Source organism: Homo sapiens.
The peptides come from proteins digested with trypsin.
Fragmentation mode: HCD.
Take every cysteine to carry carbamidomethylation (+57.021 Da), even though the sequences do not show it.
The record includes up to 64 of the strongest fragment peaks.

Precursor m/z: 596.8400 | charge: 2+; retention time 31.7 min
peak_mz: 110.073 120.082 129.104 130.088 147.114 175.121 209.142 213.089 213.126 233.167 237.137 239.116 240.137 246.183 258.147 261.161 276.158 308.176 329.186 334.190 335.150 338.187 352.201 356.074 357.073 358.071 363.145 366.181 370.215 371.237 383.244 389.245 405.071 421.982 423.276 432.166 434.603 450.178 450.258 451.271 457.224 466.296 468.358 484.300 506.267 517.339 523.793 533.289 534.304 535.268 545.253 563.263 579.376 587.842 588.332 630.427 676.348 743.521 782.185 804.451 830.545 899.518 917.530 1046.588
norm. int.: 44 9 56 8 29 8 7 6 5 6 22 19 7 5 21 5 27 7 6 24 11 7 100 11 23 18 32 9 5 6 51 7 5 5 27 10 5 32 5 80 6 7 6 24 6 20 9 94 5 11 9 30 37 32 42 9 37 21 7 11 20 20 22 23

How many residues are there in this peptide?
Residues: 10.

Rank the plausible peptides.
(pyro)-QNHSILKIEK
Conf.: firm

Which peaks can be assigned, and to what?
ion	m/z
imm. H	110.073
y1-H2O	129.104
y1-NH3	130.088
y1	147.114
y2-H2O	258.147
y2	276.158
a3	335.150
internal-HSI	338.187
b3	363.145
y3-H2O	371.237
y3	389.245
b4-H2O	432.166
b4	450.178
internal-HSIL	451.271
internal-ILKI	468.358
y4	517.339
b9++	523.793
a5	535.268
b5-H2O	545.253
b5	563.263
p-H2O++	587.842
p-NH3++	588.332
y5	630.427
b6	676.348
b7	804.451
y7	830.545
b8-H2O	899.518
b8	917.530